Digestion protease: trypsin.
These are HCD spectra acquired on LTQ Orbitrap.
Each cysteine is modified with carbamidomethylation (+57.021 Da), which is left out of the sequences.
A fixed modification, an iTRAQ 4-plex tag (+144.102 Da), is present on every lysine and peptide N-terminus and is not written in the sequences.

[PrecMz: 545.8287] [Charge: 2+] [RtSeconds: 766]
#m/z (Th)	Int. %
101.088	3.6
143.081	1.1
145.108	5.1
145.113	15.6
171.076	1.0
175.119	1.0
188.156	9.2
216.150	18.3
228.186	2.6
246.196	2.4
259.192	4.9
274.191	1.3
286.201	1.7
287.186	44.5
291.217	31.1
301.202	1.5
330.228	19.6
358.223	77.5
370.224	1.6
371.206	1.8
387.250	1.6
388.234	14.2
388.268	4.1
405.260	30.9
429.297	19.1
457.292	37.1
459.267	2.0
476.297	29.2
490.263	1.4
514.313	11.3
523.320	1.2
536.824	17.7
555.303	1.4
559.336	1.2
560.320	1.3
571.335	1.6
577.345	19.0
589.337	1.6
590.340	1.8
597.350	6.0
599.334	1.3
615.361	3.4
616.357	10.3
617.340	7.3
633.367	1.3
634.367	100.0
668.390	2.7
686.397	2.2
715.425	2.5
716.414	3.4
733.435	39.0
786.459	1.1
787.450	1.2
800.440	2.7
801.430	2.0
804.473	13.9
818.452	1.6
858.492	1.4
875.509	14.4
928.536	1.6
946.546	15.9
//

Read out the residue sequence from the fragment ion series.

The precursor is at m/z 545.8287, its charge is 2+, and its neutral mass is 1089.643 Da.

Here is the y series, read from the C-terminus and starting from water plus a proton (19.018):
y1 291.217: +272.199 = K(+144.10)
y2 405.260: +114.043 = N
y3 476.297: +71.037 = A
y4 577.345: +101.048 = T
y5 634.367: +57.022 = G
y6 733.435: +99.068 = V
y7 804.473: +71.038 = A
y8 875.509: +71.036 = A
Last y ion to whole peptide (MH+): 215.14 = A with the terminal +144.10

The b series is read from the N-terminus and starts from a proton (1.007):
b1 216.150: +215.143 = A with the terminal +144.10
b2 287.186: +71.036 = A
b3 358.223: +71.037 = A
b4 457.292: +99.069 = V
b5 514.313: +57.021 = G
b6 615.361: +101.048 = T
b7 686.397: +71.036 = A
b8 800.440: +114.043 = N
MH+ minus water minus the last b ion: 272.20 = K(+144.10)

Match = AAAVGTANK, mass (calc.) = 1089.639 Da.

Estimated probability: 99%
Assigned peaks:
ion	m/z
AA internal	143.081
whole tag	145.108
b1	216.150
a2	259.192
y1-NH3	274.191
b2	287.186
y1	291.217
a3	330.228
b3	358.223
y2-H2O	387.250
y2-NH3	388.234
y2	405.260
a4	429.297
b4	457.292
y3-NH3	459.267
y3	476.297
b5	514.313
p-H2O++	536.824
y4-H2O	559.336
y4-NH3	560.320
y4	577.345
b6-H2O	597.350
b6	615.361
y5-H2O	616.357
y5-NH3	617.340
y5	634.367
b7-H2O	668.390
b7	686.397
y6-H2O	715.425
y6-NH3	716.414
y6	733.435
y7-H2O	786.459
y7-NH3	787.450
b8	800.440
y7	804.473
y8-NH3	858.492
y8	875.509